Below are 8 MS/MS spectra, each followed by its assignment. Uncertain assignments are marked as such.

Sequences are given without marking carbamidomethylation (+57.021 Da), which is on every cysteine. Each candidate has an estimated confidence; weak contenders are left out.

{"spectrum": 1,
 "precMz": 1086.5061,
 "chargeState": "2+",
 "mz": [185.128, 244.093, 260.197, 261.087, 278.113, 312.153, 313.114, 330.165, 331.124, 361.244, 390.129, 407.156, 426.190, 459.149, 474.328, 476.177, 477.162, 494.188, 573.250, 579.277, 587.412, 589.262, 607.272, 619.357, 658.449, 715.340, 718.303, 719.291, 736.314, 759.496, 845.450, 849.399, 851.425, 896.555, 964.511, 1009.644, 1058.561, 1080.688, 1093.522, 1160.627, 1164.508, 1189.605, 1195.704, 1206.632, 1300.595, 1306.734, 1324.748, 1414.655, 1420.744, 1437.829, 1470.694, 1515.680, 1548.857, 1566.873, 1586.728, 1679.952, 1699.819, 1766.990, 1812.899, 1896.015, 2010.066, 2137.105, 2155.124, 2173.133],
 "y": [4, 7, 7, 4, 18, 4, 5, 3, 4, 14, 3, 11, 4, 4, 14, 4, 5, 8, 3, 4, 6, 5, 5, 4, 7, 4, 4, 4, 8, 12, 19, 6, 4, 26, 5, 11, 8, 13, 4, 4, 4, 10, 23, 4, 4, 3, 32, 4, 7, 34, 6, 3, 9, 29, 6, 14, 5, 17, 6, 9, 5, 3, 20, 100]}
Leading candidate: ALEGMAEGLAQAWEFYGSNK 0.60
Annotation:
| m/z | ion |
|---|---|
| 185.128 | b2 |
| 715.340 | y6 |
| 1300.595 | y11 |
| 1470.694 | y13 |
| 1586.728 | b15-H2O |

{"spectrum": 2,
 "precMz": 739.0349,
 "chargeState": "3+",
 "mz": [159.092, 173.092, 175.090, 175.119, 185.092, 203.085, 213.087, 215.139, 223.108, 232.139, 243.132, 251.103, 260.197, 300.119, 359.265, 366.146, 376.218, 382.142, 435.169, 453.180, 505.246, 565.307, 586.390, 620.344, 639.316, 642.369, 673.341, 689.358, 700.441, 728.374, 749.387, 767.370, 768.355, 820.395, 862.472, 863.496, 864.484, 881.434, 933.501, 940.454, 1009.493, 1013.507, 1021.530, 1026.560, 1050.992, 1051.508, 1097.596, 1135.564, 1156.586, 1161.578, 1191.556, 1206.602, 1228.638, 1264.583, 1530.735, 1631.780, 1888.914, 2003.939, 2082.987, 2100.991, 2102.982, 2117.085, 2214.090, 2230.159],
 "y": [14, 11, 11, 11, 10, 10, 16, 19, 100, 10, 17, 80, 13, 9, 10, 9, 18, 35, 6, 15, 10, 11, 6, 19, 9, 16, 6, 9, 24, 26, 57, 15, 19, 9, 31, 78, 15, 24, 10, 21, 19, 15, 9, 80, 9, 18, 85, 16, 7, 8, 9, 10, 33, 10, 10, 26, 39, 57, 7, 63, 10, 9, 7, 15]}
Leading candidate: IEGTHTEIQADSAIEMLTGAK 0.99
Annotation:
| m/z | ion |
|---|---|
| 215.139 | a2 |
| 243.132 | b2 |
| 376.218 | y4 |
| 505.246 | b9++ |
| 620.344 | y6 |
| 639.316 | b6 |
| 749.387 | y7 |
| 768.355 | b7 |
| 862.472 | y8 |
| 881.434 | b8 |
| 933.501 | y9 |
| 1009.493 | b9 |
| 1051.508 | y20++ |
| 1135.564 | y11 |
| 1206.602 | y12 |
| 1264.583 | b12-H2O |

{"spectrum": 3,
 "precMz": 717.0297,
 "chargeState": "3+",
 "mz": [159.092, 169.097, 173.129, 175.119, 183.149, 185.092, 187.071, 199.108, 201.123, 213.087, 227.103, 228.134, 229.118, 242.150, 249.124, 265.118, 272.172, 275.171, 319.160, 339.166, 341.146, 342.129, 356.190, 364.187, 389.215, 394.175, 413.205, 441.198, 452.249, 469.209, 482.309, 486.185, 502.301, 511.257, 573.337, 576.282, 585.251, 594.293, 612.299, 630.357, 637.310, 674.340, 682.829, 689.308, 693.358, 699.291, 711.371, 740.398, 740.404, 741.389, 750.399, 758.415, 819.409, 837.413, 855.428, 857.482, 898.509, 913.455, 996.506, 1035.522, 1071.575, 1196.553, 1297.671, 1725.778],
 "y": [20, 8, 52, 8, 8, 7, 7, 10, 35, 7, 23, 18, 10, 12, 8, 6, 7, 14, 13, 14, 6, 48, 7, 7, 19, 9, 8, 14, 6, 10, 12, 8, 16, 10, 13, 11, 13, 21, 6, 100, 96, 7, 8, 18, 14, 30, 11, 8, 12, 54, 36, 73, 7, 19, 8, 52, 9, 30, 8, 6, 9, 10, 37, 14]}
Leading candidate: QLNLAIDPENQYLPAYMR 0.90
Annotation:
| m/z | ion |
|---|---|
| 175.119 | y1 |
| 242.150 | b2 |
| 319.160 | y5++ |
| 339.166 | b3-NH3 |
| 356.190 | b3 |
| 452.249 | b4-NH3 |
| 637.310 | y5 |
| 674.340 | y17+++ |
| 682.829 | y11-NH3++ |
| 750.399 | y6 |
| 913.455 | y7 |

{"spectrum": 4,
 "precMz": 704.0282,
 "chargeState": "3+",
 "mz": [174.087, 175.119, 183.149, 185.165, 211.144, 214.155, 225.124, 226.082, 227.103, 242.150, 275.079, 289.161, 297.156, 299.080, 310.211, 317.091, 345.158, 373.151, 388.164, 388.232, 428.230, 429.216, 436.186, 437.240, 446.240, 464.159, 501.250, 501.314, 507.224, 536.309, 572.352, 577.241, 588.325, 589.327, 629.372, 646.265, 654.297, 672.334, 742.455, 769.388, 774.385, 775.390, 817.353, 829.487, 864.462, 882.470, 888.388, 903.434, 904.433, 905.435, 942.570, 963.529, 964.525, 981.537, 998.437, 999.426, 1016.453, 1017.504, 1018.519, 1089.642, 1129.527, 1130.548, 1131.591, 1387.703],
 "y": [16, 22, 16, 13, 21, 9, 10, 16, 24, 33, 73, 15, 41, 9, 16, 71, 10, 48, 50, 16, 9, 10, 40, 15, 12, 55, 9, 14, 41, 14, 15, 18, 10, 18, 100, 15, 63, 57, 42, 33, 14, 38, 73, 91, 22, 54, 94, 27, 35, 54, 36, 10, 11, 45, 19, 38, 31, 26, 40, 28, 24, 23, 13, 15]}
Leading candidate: QLGFPEPLVIQAYFACEK 0.99
Annotation:
| m/z | ion |
|---|---|
| 214.155 | a2 |
| 225.124 | b2-NH3 |
| 242.150 | b2 |
| 310.211 | int(PLV) |
| 428.230 | b4-H2O |
| 429.216 | b4-NH3 |
| 436.186 | y3 |
| 437.240 | int(PEPL) |
| 446.240 | b4 |
| 507.224 | y4 |
| 536.309 | int(PEPLV) |
| 654.297 | y5 |
| 672.334 | b6 |
| 769.388 | b7 |
| 775.390 | y13-H2O++ |
| 817.353 | y6 |
| 864.462 | b8-H2O |
| 882.470 | b8 |
| 888.388 | y7 |
| 963.529 | b9-H2O |
| 964.525 | b9-H2O iso1 |
| 981.537 | b9 |
| 998.437 | y8-H2O |
| 999.426 | y8-NH3 |
| 1016.453 | y8 |
| 1129.527 | y9 |

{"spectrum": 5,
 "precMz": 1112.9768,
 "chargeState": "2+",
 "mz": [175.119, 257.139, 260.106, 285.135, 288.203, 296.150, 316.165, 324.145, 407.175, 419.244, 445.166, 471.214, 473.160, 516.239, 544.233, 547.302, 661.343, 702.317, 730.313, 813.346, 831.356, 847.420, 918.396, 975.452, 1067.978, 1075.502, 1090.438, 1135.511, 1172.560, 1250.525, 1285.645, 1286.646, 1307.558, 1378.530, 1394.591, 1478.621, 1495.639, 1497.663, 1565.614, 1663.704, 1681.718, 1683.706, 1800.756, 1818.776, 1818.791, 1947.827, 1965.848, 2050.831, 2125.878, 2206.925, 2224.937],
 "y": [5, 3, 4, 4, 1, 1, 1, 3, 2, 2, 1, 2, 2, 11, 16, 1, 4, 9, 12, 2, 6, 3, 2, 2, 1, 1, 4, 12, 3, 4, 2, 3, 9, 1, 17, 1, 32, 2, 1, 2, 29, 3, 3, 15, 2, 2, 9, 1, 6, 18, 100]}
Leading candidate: VCFHWTSGDCQWNQMIR 0.99
Annotation:
| m/z | ion |
|---|---|
| 175.119 | y1 |
| 257.139 | int(FH-CO) |
| 260.106 | b2 |
| 285.135 | int(FH) |
| 288.203 | y2 |
| 296.150 | int(HW-CO) |
| 324.145 | int(HW) |
| 407.175 | b3 |
| 419.244 | y3 |
| 445.166 | int(CFH) |
| 471.214 | int(FHW) |
| 516.239 | a4 |
| 544.233 | b4 |
| 547.302 | y4 |
| 661.343 | y5 |
| 702.317 | a5 |
| 730.313 | b5 |
| 813.346 | b6-H2O |
| 831.356 | b6 |
| 847.420 | y6 |
| 918.396 | b7 |
| 1090.438 | b9 |
| 1135.511 | y8 |
| 1307.558 | y10 |
| 1378.530 | b11 |
| 1394.591 | y11 |
| 1478.621 | y12-NH3 |
| 1495.639 | y12 |
| 1663.704 | y13-H2O |
| 1681.718 | y13 |
| 1800.756 | y14-H2O |
| 1818.776 | y14 |
| 1947.827 | y15-H2O |
| 1965.848 | y15 |
| 2050.831 | b16 |
| 2125.878 | y16 |
| 2224.937 | precursor |

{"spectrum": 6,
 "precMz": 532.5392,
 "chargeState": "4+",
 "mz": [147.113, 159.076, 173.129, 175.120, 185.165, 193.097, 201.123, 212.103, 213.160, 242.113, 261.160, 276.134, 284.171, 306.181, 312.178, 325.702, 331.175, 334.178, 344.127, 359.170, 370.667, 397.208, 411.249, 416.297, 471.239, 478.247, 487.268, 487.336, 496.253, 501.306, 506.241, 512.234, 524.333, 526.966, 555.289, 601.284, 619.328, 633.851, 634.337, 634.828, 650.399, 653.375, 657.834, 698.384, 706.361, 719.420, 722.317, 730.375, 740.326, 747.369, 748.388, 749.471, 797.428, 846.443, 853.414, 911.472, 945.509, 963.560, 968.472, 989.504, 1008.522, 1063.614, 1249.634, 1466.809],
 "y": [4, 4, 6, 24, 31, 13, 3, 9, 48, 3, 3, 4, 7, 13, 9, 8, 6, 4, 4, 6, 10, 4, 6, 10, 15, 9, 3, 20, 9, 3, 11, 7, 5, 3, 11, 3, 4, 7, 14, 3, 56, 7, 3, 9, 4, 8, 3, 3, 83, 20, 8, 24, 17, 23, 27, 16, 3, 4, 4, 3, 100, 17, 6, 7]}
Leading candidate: LKPGGFFIGTTPNGSELVHR 0.90
Annotation:
| m/z | ion |
|---|---|
| 175.120 | y1 |
| 212.103 | int(PGG) |
| 312.178 | y2 |
| 359.170 | int(PGGF) |
| 411.249 | y3 |
| 496.253 | y9-NH3++ |
| 506.241 | int(PGGFF) |
| 524.333 | y4 |
| 555.289 | y10++ |
| 619.328 | int(PGGFFI) |
| 653.375 | y5 |
| 797.428 | y7 |
| 911.472 | y8 |
| 1008.522 | y9 |
| 1249.634 | y12-H2O |

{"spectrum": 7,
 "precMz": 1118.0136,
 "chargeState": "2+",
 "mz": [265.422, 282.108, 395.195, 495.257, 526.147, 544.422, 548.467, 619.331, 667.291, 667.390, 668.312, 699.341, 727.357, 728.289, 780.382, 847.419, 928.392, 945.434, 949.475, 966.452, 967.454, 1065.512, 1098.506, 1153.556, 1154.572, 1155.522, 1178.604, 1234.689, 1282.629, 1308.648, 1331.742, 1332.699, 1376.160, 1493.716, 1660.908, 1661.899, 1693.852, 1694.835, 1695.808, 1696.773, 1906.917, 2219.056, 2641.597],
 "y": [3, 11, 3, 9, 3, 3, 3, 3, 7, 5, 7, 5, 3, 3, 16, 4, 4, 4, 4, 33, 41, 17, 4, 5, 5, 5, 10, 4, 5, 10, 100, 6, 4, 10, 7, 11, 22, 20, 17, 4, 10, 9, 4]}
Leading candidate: DVDPNSNWELVGELGDGSFGK 0.90
Annotation:
| m/z | ion |
|---|---|
| 495.257 | y5 |
| 780.382 | y8 |
| 928.392 | b8 |
| 966.452 | y10 |
| 1065.512 | y11 |
| 1178.604 | y12 |
| 1493.716 | y14 |
| 1694.835 | y16 |

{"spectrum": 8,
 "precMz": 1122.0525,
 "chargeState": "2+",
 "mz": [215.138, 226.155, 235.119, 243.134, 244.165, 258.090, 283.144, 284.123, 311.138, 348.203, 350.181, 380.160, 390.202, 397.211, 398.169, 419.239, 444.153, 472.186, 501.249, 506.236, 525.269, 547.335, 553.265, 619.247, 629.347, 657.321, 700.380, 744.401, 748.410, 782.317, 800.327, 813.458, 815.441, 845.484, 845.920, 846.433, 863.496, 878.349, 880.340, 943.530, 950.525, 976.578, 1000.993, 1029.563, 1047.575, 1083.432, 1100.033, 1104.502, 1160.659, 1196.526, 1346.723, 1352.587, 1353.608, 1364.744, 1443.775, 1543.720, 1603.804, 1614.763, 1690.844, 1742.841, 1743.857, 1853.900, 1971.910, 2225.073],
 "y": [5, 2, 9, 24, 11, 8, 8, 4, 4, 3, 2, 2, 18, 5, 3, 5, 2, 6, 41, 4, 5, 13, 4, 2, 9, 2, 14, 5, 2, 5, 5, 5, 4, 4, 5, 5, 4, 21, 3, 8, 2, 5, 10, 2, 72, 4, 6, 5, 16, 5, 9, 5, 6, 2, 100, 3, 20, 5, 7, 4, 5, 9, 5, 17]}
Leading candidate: LEFYSCPGEIPHLAKPCPK 0.99
Annotation:
| m/z | ion |
|---|---|
| 215.138 | a2 |
| 226.155 | y2-H2O |
| 235.119 | int(PH) |
| 243.134 | b2 |
| 244.165 | y2 |
| 258.090 | int(CP) |
| 283.144 | int(FY-CO) |
| 284.123 | int(PGE) |
| 311.138 | int(FY) |
| 348.203 | int(IPH) |
| 380.160 | int(FYS-H2O) |
| 390.202 | b3 |
| 397.211 | int(PGEI) |
| 398.169 | int(FYS) |
| 419.239 | int(PHLA) |
| 444.153 | int(CPGE) |
| 501.249 | y4 |
| 525.269 | a4 |
| 547.335 | int(PHLAK) |
| 553.265 | b4 |
| 629.347 | y5 |
| 700.380 | y6 |
| 782.317 | b6-H2O |
| 800.327 | b6 |
| 813.458 | y7 |
| 845.920 | y15++ |
| 950.525 | y8 |
| 1000.993 | y17++ |
| 1047.575 | y9 |
| 1160.659 | y10 |
| 1196.526 | b10 |
| 1346.723 | y12 |
| 1443.775 | y13 |
| 1543.720 | b13 |
| 1603.804 | y14 |
| 1614.763 | b14 |
| 1690.844 | y15 |
| 1742.841 | b15 |
| 1743.857 | b15 iso1 |
| 1853.900 | y16 |

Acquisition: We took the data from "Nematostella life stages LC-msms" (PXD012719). The analysed material came from Nematostella vectensis. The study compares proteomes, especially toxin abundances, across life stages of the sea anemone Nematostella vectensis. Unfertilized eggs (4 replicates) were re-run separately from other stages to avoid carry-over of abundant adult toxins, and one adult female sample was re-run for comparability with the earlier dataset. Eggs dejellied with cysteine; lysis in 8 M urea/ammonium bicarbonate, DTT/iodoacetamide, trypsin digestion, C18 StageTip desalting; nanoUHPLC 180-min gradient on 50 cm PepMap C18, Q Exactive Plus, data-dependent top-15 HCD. Proteolysis was carried out with trypsin. Fragments with a clear isotope pattern were recalculated as singly charged ions.